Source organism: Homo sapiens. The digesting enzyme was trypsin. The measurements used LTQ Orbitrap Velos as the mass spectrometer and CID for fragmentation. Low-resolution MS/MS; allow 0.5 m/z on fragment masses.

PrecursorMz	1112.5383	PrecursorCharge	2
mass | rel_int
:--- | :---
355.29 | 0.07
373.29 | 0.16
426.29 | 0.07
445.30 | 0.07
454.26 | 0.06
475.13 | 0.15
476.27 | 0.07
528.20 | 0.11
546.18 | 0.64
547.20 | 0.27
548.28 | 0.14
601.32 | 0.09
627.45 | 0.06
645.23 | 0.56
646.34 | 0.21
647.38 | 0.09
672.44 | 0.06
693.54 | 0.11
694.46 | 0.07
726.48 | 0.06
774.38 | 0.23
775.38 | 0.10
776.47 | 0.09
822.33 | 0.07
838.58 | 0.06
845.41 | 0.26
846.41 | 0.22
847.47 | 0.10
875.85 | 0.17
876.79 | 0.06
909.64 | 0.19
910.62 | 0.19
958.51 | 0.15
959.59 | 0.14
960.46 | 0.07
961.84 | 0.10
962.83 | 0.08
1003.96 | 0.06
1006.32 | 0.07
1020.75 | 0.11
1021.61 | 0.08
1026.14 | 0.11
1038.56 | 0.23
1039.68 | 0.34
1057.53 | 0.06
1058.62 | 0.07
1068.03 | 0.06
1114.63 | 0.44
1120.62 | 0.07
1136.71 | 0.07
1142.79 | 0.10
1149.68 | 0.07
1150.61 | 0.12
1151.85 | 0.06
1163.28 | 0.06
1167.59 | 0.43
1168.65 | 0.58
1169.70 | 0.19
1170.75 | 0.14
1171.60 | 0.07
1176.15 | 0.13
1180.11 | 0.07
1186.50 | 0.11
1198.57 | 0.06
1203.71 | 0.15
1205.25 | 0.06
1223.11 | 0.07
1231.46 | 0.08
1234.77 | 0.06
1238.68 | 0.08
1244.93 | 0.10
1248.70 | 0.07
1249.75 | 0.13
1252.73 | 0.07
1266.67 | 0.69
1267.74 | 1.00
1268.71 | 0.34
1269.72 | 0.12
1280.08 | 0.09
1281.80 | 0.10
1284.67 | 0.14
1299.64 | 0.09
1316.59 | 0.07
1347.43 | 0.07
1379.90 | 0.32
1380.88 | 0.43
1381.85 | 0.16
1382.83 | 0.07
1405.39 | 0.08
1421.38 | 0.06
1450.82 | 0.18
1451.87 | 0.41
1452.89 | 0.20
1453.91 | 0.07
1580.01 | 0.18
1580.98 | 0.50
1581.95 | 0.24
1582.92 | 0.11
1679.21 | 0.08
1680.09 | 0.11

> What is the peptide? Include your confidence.
[+42.0106]-MEGDAVEAIVEESETFIKGK
Reliability: 0.99

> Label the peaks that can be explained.
y4 (445.30); y6 (693.54); y8 (909.64); y9 (1038.56); y10 (1167.59); y11 (1266.67); y12 (1379.90); y13 (1450.82); y19++ (1026.14); b4 (475.13); b5 (546.18); b6 (645.23); b7 (774.38); b8 (845.41); b9 (958.51); b10 (1057.53); b11 (1186.50); b19++ (1039.68); y10-H2O (1149.68); y10-NH3 (1150.61); y11-H2O (1248.70); b5-H2O (528.20); b11-H2O (1168.65); b5 isotope (547.20); b6 isotope (646.34); b7 isotope (775.38); b11-H2O isotope (1169.70)